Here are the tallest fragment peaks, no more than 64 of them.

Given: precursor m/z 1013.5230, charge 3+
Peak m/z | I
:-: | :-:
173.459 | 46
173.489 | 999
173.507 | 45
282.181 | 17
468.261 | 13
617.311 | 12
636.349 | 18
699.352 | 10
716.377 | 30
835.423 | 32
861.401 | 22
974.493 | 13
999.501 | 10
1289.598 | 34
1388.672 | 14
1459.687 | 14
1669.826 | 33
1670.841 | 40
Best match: AAAQFQVPWLASVPIAVSNNIDEEELAR
Confidence in the match: 90%
Calculated monoisotopic mass: 3037.5509 Da; Error: -1.2 ppm; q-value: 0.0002; Measured neutral mass: 3037.547 Da; Order taken from the database: A1-Q6, P8-W9, L10-V13, P14-I15, S18-N20, D22-R28
Fragment assignments: {"b(6)": 617.31, "b(7)-NH3": 699.35, "b(7)": 716.38, "y(15) 2+": 835.42, "y(7)": 861.40, "y(8)": 974.49, "b(9)": 999.50, "y(11)": 1289.60, "y(12)": 1388.67, "y(13)": 1459.69, "y(15)": 1669.83, "y(15) isotope": 1670.84}

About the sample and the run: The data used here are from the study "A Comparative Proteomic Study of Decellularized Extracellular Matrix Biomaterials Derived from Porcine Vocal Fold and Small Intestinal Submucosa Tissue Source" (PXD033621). The sample was sourced from Sus scrofa. Recorded for this sample: material: vocal fold; treatment: decellularized. Digestion protease: trypsin. MS instrument: Orbitrap Fusion.